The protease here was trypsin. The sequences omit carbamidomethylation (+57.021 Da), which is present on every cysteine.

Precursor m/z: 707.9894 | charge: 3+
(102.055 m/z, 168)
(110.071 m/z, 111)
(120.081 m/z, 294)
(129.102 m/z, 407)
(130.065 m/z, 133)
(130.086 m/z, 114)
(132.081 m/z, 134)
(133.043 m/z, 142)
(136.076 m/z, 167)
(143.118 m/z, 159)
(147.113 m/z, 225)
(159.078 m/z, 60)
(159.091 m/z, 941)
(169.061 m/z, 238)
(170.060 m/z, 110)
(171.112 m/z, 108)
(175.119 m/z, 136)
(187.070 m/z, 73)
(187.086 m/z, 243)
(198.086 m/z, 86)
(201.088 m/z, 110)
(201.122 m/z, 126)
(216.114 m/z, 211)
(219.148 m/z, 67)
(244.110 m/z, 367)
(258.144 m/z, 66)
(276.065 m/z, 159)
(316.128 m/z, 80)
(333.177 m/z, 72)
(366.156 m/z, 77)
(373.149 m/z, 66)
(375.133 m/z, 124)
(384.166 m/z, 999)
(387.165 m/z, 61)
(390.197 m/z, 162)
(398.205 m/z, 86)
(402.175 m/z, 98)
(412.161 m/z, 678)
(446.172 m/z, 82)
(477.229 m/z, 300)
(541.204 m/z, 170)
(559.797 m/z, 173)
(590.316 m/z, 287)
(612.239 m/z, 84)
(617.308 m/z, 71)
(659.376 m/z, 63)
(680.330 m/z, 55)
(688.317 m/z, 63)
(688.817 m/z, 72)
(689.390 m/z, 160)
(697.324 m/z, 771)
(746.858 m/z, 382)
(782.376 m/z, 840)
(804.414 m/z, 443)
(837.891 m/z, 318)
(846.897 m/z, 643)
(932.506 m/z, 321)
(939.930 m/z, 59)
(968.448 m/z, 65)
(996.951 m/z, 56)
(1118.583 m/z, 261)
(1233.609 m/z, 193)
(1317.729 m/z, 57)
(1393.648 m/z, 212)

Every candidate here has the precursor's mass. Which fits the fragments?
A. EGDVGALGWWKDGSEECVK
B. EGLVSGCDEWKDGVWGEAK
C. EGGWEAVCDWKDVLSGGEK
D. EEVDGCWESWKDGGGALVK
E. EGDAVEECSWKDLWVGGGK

EGGWEAVCDWKDVLSGGEK, choice C.

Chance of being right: 99%
Explained peaks: 147.113 [y_1 +K], 333.177 [y_3 +GE], 390.197 [y_4 +G], 477.229 [y_5 +S], 590.316 [y_6 +L], 689.390 [y_7 +V], 804.414 [y_8 +D], 932.506 [y_9 +K], 1118.583 [y_10 +W], 559.797 [y_10^2], 1233.609 [y_11 +D], 617.308 [y_11^2], 1393.648 [y_12 +C], 697.324 [y_12^2], 746.858 [y_13^2 +V], 782.376 [y_14^2 +A], 846.897 [y_15^2 +E], 939.930 [y_16^2 +W], 968.448 [y_17^2 +G], 996.951 [y_18^2 +G], 187.070 [b_2 +EG], 129.102 [y_1-H2O], 130.086 [y_1-NH3], 258.144 [y_2-H2O], 187.086 [y_4-NH3^2], 688.317 [y_12-H2O^2], 688.817 [y_12-NH3^2], 837.891 [y_15-H2O^2], 169.061 [b_2-H2O], 412.161 [b_4-H2O], 541.204 [b_5-H2O], 612.239 [b_6-H2O], 102.055 [a_1], 159.078 [a_2], 143.118 [internal AV-CO], 171.112 [internal AV], 201.088 [internal EA], 201.122 [internal LS], 216.114 [internal GW-CO], 244.110 [internal GW], 276.065 [internal CD], 316.128 [internal WE], 373.149 [internal GWE], 375.133 [internal VCD], 387.165 [internal WEA], 446.172 [internal AVCD], 133.043 [immonium C(cam)], 159.091 [immonium W]